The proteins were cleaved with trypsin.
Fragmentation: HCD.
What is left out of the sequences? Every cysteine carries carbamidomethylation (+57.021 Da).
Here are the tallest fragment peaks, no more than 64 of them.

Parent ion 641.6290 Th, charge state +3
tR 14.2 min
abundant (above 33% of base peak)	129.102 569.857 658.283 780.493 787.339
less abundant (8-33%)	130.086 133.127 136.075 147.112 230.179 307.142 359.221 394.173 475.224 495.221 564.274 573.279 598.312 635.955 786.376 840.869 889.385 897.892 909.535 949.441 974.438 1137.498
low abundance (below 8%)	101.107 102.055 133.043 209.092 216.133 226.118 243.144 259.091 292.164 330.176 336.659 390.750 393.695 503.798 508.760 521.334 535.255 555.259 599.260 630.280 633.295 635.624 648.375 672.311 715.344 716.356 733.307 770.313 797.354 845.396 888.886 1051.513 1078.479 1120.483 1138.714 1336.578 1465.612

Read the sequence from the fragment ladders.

A precursor at m/z 641.6290 with charge 3+ means a neutral mass of 1921.865 Da.

From a start of water plus a proton (19.018), the y ions read from the C-terminal end:
y1 147.112: +128.094 = K
y2 307.142: +160.030 = C(+57.02)
y3 394.173: +87.031 = S
y4 495.221: +101.048 = T
y5 658.283: +163.062 = Y
y6 786.376: +128.093 = K
y7 949.441: +163.065 = Y
y8 1078.479: +129.038 = E
y10 1336.578: +258.099 = tentatively E + E
y11 1465.612: +129.034 = E
Whole peptide (MH+) minus the last y ion: 457.26 = a stretch that the mass alone does not identify

b ions in order from the N-terminus, measured from a proton (1.007):
b2 243.144: +242.137 = possibly E + L/I, or K + N (order not shown)
b3 330.176: +87.032 = S
b(n) 716.356: +386.180 = a stretch that the mass alone does not identify
b(n) 845.396: +129.040 = E
b(n) 974.438: +129.042 = E
b(n) 1137.498: +163.060 = Y

Between the cleavages of b 330.176 and y 1465.612, by the precursor mass: 128.09 = K
Between the cleavages of b 716.356 and y 1336.578, by the precursor mass: 129.05 = E

These singly charged ions give only part of the sequence: (242.137 Da)SKEEEEYKYTSCK.

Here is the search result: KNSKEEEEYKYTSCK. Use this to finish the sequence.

242.137: KN, 242.138 by calculation
Calculated mass 1921.873 Da; observed 1921.865 Da.

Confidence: very strong, 99%
Labelled peaks:
129.102,y1-H2O
658.283,y5
394.173,y3
635.955,p-NH3+++
897.892,y14++
495.221,y4
786.376,y6
840.869,y13++
136.075,imm Y
147.112,y1
307.142,y2
974.438,b8
475.224,y7++
130.086,y1-NH3
1137.498,b9
949.441,y7
889.385,y14-NH3++
797.354,y12++
292.164,internal YK
102.055,imm E
226.118,b2-NH3
633.295,b10++
733.307,y11++
888.886,b14++
133.043,imm C(cam)
845.396,b7
635.624,p-H2O+++
716.356,b6
1078.479,y8
216.133,internal SK
393.695,y6++
101.107,a1
243.144,b2
330.176,b3
1336.578,y10
1465.612,y11
1120.483,b9-NH3
259.091,internal EE